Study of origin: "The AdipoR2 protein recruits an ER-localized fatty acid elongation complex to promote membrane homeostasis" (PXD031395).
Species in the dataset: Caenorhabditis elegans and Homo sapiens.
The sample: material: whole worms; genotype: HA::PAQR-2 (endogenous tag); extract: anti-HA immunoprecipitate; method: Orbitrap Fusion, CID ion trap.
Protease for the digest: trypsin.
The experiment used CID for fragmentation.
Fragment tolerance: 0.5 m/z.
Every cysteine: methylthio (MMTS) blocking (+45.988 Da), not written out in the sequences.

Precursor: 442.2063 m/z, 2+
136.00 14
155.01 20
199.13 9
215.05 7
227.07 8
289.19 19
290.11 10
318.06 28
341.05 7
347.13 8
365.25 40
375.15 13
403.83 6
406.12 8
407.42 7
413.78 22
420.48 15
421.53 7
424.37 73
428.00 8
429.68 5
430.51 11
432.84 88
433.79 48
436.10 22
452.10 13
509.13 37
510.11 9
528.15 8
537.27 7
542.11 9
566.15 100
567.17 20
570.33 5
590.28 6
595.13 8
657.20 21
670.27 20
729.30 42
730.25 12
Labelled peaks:
m/z 289.19: y(3) +GGR
m/z 452.10: y(4) +Y
m/z 509.13: y(5) +G
m/z 566.15: y(6) +G
m/z 729.30: y(7) +Y
m/z 365.25: y(7)(2+)
m/z 413.78: y(8)(2+) +P
m/z 155.01: b(2) +GP
m/z 318.06: b(3) +Y
m/z 375.15: b(4) +G
m/z 595.13: b(6) +GY
m/z 215.05: y(2)-NH3
m/z 347.13: a(4)
m/z 432.84: p-H2O(2+)
m/z 136.00: imm(Y)
m/z 510.11: y(5) M+1
m/z 567.17: y(6) M+1
m/z 730.25: y(7) M+1
Candidate sequences: {"GPYGGYGGR": 0.99}
PTMs: none | Molecular formula: C39H54N12O12 | Calculated monoisotopic mass: 882.3984 Da | Mass error: -0.4 ppm | Matched intensity: 61% | Bond coverage: 6 of 8